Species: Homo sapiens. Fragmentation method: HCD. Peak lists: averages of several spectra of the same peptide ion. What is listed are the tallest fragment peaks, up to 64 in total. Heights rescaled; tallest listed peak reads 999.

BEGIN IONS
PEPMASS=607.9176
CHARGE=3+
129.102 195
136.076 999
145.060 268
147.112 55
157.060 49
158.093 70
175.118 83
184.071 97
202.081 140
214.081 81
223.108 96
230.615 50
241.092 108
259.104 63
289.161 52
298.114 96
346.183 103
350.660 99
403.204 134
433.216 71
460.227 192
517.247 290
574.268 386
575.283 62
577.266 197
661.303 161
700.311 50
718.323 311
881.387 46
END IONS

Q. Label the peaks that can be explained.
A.
175.118	y1 +R
289.161	y3 +GG
346.183	y4 +G
403.204	y5 +G
460.227	y6 +G
230.615	y6++
517.247	y7 +G
574.268	y8 +G
661.303	y9 +S
718.323	y10 +G
881.387	y11 +Y
145.060	b2 +SG
202.081	b3 +G
158.093	y1-NH3
700.311	y10-H2O
350.660	y10-H2O++
184.071	b3-H2O
259.104	int GSGG
136.076	Imm-Y

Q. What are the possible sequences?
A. SGGSSYGSGGGSYGSGGGGGGGR
Confidence: 99%

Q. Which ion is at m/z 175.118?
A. That peak, m/z 175.118, is y1: the last residue (R), charge 1+.

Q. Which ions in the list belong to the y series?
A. y1, y3, y4, y5, y6, y7, y8, y9, y10 and y11.

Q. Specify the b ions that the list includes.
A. b2 and b3.

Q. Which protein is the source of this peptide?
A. Keratin, type II cytoskeletal 1 (KRT1, P04264), residues 527 to 549.